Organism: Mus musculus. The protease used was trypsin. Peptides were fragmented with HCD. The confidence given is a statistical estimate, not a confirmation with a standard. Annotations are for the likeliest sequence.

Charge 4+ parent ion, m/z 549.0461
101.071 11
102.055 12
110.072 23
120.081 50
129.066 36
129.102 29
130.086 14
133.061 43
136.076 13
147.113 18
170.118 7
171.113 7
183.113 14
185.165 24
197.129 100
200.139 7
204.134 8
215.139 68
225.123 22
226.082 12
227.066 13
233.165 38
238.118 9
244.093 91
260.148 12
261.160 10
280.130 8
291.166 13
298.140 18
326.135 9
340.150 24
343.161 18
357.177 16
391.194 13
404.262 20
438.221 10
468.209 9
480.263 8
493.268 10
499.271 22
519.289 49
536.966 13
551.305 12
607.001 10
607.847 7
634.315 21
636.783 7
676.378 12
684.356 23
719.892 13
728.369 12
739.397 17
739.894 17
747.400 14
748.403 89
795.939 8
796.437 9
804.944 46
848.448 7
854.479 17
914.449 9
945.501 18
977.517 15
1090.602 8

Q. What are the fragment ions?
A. 244.09 is internal-DQ; 748.40 is y13²⁺; 215.14 is a2; 519.29 is y4; 804.94 is y14²⁺; 129.10 is y1-H2O; 340.15 is b3-H2O; 110.07 is Imm-H; 225.12 is b2-H2O; 499.27 is y13³⁺; 634.32 is y5; 404.26 is y3; 343.16 is internal-DQV; 147.11 is y1; 945.50 is y8; 739.89 is y13-NH3²⁺; 739.40 is y13-H2O²⁺; 854.48 is y15²⁺; 357.18 is internal-IDQ; 747.40 is y6; 130.09 is y1-NH3; 536.97 is y14³⁺; 719.89 is y12²⁺; 260.15 is y4²⁺; 676.38 is y11²⁺; 102.06 is a1; 101.07 is Imm-Q; 438.22 is internal-GSHR; 468.21 is b4-H2O; 796.44 is y14-NH3²⁺; 480.26 is y12³⁺; 795.94 is y14-H2O²⁺; 607.85 is y10²⁺; 848.45 is y7; 171.11 is internal-IG

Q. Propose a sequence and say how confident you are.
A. EIDQVIGSHRLPTLDDRTK
Estimated probability: 99%
Lower-ranked matches: none

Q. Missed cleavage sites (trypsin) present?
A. The peptide has 2, after R10 and R17.

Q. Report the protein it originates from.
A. Cytochrome P450 2B9 (Cyp2b9, P12790), residues 327 to 345 (shared; other genes: 4).

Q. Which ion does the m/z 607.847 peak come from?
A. The ion y10²⁺ accounts for m/z 607.847: the last 10 residues (RLPTLDDRTK), charge 2+.